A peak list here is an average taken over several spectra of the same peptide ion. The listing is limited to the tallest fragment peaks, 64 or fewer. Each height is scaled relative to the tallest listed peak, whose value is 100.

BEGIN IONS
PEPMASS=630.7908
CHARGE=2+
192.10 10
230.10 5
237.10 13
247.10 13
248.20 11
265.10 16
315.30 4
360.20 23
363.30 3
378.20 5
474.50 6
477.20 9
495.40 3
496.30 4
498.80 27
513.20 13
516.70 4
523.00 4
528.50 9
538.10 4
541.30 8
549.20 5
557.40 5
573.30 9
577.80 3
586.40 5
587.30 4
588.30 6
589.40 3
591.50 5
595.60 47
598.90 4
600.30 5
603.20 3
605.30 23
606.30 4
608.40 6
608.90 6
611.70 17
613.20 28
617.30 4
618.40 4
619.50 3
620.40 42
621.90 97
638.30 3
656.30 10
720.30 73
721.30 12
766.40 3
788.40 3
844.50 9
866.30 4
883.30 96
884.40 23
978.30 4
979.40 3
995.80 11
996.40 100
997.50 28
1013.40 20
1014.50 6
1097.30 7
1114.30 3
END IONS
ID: YTLYDQNDTK
P(correct): 99%
Modified residues: none | Elemental formula: C55H81N13O21 | Bonds covered: 8 of 9 | Protein: Probable proteasome subunit alpha type-6 (SPAC6G10.04c, O14250) | Order not fixed by the main ion series: T9-K10
Ion assignments: {"y2-H2O": 230.10, "a2": 237.10, "b2-H2O": 247.10, "b2": 265.10, "b3-H2O": 360.20, "y3": 363.30, "b3": 378.20, "y4": 477.20, "y8^2": 498.80, "a4": 513.20, "b4": 541.30, "y9^2": 549.20, "y5-NH3": 588.30, "y5": 605.30, "y5 iso1": 606.30, "p-H2O^2": 621.90, "b5-H2O": 638.30, "b5": 656.30, "y6": 720.30, "y6 iso1": 721.30, "b6-H2O": 766.40, "y7-NH3": 866.30, "y7": 883.30, "y7 iso1": 884.40, "y8": 996.40, "y8 iso1": 997.50, "b8": 1013.40, "b8 iso1": 1014.50}

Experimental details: This sample is of Schizosaccharomyces pombe origin. The fragmentation method was CID. MS2 resolution: low (0.5 m/z tolerance).